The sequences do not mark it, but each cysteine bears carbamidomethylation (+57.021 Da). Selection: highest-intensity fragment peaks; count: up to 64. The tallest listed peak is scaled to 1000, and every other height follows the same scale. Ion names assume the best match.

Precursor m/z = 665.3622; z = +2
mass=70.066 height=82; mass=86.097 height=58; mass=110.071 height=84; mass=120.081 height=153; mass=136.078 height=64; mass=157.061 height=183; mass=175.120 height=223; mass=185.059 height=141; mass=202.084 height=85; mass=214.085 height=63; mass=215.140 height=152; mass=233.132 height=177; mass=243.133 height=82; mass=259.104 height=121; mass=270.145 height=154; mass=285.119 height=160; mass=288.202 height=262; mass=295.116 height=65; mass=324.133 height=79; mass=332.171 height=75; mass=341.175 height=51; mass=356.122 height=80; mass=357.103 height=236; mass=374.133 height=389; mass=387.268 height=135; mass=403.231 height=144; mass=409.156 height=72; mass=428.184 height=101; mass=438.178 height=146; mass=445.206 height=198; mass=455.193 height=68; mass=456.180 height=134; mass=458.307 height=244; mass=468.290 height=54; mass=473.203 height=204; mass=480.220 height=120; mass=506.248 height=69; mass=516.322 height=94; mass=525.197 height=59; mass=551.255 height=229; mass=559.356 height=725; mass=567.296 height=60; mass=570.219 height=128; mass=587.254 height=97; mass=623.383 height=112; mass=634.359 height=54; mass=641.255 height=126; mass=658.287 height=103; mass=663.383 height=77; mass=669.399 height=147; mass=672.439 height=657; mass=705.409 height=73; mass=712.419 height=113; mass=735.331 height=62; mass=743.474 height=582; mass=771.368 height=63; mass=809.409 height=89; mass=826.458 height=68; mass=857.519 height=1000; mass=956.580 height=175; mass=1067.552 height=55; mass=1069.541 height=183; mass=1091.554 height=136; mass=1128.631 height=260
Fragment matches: 86.097: immonium L/I, 175.120: y1, 185.059: b2-NH3, 202.084: b2, 215.140: int. LT, 259.104: b3, 288.202: y2, 356.122: b4-H2O, 357.103: b4-NH3, 374.133: b4, 387.268: y3, 445.206: a5, 455.193: b5-H2O, 456.180: b5-NH3, 458.307: y4, 473.203: b5, 559.356: y5, 570.219: b6-NH3, 641.255: b7-NH3, 658.287: b7, 672.439: y6, 743.474: y7, 771.368: b8, 857.519: y8, 956.580: y9, 1128.631: y11
Candidate: SNGDVNALTAVIR (99%)
Calculated monoisotopic mass: 1328.7048 Da
Error: +3.8 ppm
Intensity explained: 63%
Cleavages seen: 11 of 12
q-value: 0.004
Protein: Ankyrin repeat domain-containing protein 55 (ANKRD55, Q3KP44)
Location: 36-48
Species: Homo sapiens
Order not shown by the fragments: S1-N2

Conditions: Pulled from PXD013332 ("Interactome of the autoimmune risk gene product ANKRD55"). Origin (species): Homo sapiens. Sample conditions: strain: HEK293; material: cells; genotype: overexpression of FLAG-ANKRD55 isoform 001; extract: total protein extract, FLAG immunoprecipitate; method: nanoLC-MS/MS, LTQ Orbitrap XL, DDA CID. Digestion: trypsin. Peptides were fragmented with CID.